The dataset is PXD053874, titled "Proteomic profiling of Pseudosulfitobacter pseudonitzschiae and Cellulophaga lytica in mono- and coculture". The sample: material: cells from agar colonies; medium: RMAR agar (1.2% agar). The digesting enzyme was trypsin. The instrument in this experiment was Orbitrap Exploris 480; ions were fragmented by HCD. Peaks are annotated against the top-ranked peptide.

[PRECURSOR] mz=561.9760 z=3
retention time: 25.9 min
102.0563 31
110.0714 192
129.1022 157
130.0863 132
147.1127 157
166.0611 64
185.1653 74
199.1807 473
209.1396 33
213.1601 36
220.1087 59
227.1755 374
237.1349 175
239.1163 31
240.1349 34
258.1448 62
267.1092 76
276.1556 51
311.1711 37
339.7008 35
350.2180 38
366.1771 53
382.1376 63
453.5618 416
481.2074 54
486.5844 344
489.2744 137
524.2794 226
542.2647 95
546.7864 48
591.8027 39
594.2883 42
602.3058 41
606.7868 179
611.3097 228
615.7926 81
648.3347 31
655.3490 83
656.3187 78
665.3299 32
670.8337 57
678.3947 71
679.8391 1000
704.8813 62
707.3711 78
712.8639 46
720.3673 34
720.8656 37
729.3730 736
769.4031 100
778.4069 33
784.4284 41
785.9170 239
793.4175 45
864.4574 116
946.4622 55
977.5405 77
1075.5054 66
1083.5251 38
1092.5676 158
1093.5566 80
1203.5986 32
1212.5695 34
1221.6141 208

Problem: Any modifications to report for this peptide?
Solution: No modifications to list.

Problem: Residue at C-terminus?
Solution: Lysine (K).

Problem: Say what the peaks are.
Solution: 102.0563 imm(E), 110.0714 imm(H), 129.1022 y1-H2O, 130.0863 y1-NH3, 147.1127 y1, 185.1653 internal LV-CO, 199.1807 a2, 209.1396 internal VH-CO, 213.1601 internal LV, 227.1755 b2, 237.1349 internal VH, 239.1163 internal HE-CO, 258.1448 y2-H2O, 267.1092 internal HE, 276.1556 y2, 339.7008 y5(2+), 350.2180 internal LVH, 366.1771 internal VHE, 382.1376 internal HED, 453.5618 y11(3+), 481.2074 internal VHED, 486.5844 y12(3+), 489.2744 y8(2+), 524.2794 y13(3+), 546.7864 y9(2+), 602.3058 y10-H2O(2+), 611.3097 y10(2+), 655.3490 b11(2+), 670.8337 y11-H2O(2+), 678.3947 y5, 679.8391 y11(2+), 704.8813 b12(2+), 707.3711 b6, 720.3673 y12-H2O(2+), 720.8656 y12-NH3(2+), 729.3730 y12(2+), 769.4031 b13(2+), 785.9170 y13(2+), 793.4175 y6, 864.4574 y7, 977.5405 y8, 1092.5676 y9, 1203.5986 y10-H2O, 1221.6141 y10

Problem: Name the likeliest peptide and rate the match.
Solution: ILVHEDIADRFVEK (0.99)